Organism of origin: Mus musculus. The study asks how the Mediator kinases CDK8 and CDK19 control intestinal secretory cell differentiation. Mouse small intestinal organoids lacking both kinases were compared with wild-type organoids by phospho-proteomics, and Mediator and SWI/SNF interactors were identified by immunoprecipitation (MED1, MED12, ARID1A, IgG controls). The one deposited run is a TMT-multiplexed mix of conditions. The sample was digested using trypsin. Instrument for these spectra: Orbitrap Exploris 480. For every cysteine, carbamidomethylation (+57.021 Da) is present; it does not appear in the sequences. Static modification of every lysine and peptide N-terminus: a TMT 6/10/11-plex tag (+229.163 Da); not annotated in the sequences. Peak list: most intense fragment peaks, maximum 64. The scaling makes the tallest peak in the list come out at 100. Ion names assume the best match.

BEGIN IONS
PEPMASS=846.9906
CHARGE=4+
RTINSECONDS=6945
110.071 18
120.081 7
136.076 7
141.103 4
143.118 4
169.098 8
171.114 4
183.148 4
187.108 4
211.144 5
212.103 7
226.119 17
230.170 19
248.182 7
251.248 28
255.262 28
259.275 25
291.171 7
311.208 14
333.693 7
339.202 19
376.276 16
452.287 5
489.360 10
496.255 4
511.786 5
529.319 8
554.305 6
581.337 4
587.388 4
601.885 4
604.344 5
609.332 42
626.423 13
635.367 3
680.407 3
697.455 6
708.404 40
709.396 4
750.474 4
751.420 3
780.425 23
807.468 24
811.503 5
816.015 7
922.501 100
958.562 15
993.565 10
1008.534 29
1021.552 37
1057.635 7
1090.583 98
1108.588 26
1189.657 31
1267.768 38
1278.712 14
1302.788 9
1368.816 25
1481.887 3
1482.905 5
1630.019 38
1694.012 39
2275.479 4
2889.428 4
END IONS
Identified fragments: 922.50 [b6] | 1090.58 [b8-H2O] | 609.33 [b3] | 708.40 [b4] | 1267.77 [y9] | 1021.55 [b7] | 1189.66 [b9-H2O] | 1108.59 [b8] | 1368.82 [y10] | 807.47 [b5] | 230.17 [whole tag] | 339.20 [PAGL internal] | 110.07 [imm. H] | 226.12 [PAG internal] | 376.28 [y1] | 958.56 [y6] | 1278.71 [b10] | 626.42 [y3] | 489.36 [y2] | 993.57 [a7] | 529.32 [y7^2+] | 169.10 [PA internal] | 120.08 [imm. F] | 1057.64 [y7] | 697.46 [y4] | 811.50 [y5] | 211.14 [PI internal] | 452.29 [PAGLI internal] | 604.34 [b9^2+] | 141.10 [PA-CO internal] | 581.34 [a3] | 187.11 [VS internal] | 171.11 [VA internal] | 183.15 [PI-CO internal] | 143.12 [VA-CO internal] | 1481.89 [y11] | 680.41 [a4]
Top candidate: QNHVVDVSVAVSTPAGLITPIVFNAHIK
Estimated confidence: 99%
Close rivals: none in contention
Calculated mass: 3383.9335 Da | Share of listed intensity explained: 68% | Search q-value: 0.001 | Protein match: Dihydrolipoyllysine-residue acetyltransferase component of pyruvate dehydrogenase complex, mitochondrial (Dlat, Q8BMF4) | Organism: Mus musculus | Measured neutral mass: 3383.933 Da